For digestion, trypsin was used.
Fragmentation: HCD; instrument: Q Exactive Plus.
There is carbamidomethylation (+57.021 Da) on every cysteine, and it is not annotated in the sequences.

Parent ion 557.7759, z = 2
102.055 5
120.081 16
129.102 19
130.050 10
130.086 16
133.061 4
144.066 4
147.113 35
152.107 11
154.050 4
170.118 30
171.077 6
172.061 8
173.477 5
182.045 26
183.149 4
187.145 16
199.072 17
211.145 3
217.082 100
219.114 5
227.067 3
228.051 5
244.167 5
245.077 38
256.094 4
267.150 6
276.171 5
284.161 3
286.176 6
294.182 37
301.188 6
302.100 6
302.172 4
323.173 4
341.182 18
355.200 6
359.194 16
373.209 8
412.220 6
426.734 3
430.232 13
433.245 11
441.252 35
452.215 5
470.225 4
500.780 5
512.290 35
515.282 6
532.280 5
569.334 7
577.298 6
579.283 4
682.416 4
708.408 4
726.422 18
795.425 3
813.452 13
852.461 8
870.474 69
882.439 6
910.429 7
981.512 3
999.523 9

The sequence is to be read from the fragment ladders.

The uncharged mass of the precursor at m/z 557.7759 (2+) is 1113.537 Da.

y-ion series, C-terminus onward, starting at 19.018 (water plus a proton):
y1 147.113: +128.095 = K
y2 294.182: +147.069 = F
y3 441.252: +147.070 = F
y4 512.290: +71.038 = A
y ion 726.422: +214.132 = tentatively L/I + T, order unknown
y ion 813.452: +87.030 = S
y ion 870.474: +57.022 = G
y ion 999.523: +129.049 = E
Spacing between the final y ion and MH+: 115.02 = D

Beginning at a proton (1.007), read the b ions from the N-terminus:
b2 245.077: +244.070 = tentatively D + E, or M(+15.99) + P, order unknown
b3 302.100: +57.023 = G

Together the steps give DEGS[214.132]AFFK, with each open stretch written as its mass.

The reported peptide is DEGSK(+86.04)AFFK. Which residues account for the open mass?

K(+86.04) accounts for the 214.132 gap (calc. 214.132).
Calculated mass 1113.534 Da; observed 1113.537 Da.

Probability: 0.90
Matched peaks:
mz,ion
102.055,imm E
120.081,imm F
129.102,y1-18
130.086,y1-17
147.113,y1
217.082,a2
219.114,int AF
227.067,b2-18
245.077,b2
276.171,y2-18
284.161,int SK(+86.04)-18
286.176,int K(+86.04)A
294.182,y2
302.100,b3
302.172,int SK(+86.04)
341.182,int GSK(+86.04)-18
355.200,y5-17^2+
359.194,int GSK(+86.04)
373.209,int SK(+86.04)A
426.734,y7-18^2+
430.232,int GSK(+86.04)A
433.245,int K(+86.04)AF
441.252,y3
512.290,y4
726.422,y5
813.452,y6
852.461,y7-18
870.474,y7
981.512,y8-18
999.523,y8